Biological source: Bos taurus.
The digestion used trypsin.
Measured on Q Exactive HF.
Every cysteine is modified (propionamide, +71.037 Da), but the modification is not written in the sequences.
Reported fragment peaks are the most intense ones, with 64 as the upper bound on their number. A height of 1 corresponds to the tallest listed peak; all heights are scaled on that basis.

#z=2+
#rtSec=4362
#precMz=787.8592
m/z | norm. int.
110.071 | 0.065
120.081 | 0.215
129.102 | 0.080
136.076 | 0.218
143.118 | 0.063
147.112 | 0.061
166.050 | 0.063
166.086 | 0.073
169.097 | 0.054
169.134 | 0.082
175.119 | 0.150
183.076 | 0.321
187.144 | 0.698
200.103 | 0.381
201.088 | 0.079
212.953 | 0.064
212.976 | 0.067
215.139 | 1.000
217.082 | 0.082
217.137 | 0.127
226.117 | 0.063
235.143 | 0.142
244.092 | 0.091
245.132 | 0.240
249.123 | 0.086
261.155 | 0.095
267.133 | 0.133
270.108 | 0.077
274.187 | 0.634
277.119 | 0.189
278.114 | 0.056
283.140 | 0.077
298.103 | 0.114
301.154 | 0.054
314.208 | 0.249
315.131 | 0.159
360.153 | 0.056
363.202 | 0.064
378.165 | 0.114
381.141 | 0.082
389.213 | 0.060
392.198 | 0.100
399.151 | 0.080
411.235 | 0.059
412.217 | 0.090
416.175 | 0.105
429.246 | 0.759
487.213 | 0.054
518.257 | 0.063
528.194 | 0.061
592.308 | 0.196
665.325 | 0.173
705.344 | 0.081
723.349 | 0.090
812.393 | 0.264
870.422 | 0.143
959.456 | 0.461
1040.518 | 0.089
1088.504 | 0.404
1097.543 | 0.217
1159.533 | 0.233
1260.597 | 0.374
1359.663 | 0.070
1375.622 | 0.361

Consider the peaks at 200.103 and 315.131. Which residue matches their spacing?
Subtraction gives 115.028, which matches the residue mass of aspartate (D) (115.027).

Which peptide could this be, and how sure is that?
AQDTAEFFFEDVR (firm)

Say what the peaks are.
274.187 = y2, 959.456 = y7, 1088.504 = y8, 200.103 = b2, 1260.597 = y10, 1375.622 = y11, 183.076 = b2-NH3, 812.393 = y6, 1159.533 = y9, 120.081 = imm. F, 277.119 = internal EF, 665.325 = y5, 315.131 = b3, 175.119 = y1, 298.103 = b3-NH3, 416.175 = b4, 244.092 = internal QD, 249.123 = internal EF-CO, 217.082 = internal DT, 399.151 = b4-NH3, 201.088 = internal AE, 518.257 = y4, 389.213 = y3, 487.213 = b5